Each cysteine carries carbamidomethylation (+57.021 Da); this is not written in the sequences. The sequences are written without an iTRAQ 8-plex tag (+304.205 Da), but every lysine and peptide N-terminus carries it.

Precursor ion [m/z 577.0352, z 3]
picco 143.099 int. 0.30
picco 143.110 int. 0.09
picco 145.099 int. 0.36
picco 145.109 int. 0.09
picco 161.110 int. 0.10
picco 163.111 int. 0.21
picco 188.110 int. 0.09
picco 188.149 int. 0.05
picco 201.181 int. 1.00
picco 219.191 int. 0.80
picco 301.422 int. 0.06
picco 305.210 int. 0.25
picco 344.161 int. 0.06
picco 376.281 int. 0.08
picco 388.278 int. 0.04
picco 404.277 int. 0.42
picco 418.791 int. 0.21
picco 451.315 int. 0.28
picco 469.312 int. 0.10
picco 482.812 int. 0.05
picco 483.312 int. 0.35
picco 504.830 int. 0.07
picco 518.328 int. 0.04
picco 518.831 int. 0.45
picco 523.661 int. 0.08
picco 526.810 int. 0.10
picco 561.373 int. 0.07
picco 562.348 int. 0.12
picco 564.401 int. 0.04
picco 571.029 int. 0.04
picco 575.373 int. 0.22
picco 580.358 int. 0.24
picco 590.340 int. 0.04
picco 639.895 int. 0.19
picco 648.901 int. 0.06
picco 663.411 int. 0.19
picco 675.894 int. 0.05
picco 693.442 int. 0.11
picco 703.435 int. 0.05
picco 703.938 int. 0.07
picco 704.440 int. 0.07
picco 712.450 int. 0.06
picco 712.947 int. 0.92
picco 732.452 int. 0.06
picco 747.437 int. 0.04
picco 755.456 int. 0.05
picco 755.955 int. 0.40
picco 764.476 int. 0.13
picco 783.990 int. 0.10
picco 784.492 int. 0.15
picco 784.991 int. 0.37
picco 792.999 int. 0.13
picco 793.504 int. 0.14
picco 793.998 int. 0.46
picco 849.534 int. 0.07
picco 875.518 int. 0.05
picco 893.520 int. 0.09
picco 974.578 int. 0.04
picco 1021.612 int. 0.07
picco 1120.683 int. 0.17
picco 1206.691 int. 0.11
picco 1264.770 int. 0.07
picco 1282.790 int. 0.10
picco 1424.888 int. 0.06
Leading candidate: VKEAIEK (prob. 0.99)
Mods: only the fixed ones; Theoretical neutral mass: 1728.0913 Da; Error: -4.4 ppm; Share of listed intensity explained: 30%; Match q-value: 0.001; Order taken from the database: none
Peak labels: 305.210: intact tag, 376.281: a1, 404.277: b1, 418.791: b2²⁺, 451.315: y1, 483.312: b3²⁺, 518.831: b4²⁺, 562.348: y2-H2O, 571.029: parent-H2O³⁺, 575.373: b5²⁺, 580.358: y2, 639.895: b6²⁺, 663.411: y6²⁺, 693.442: y3, 764.476: y4, 893.520: y5

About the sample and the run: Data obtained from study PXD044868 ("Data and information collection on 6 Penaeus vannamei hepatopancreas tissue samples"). In terms of species, the sample is from Penaeus vannamei. Experimental condition: material: hepatopancreas; treatment: white spot syndrome virus infection; time: 12 h post infection. The digestion used trypsin. Acquisition instrument: Q Exactive HF.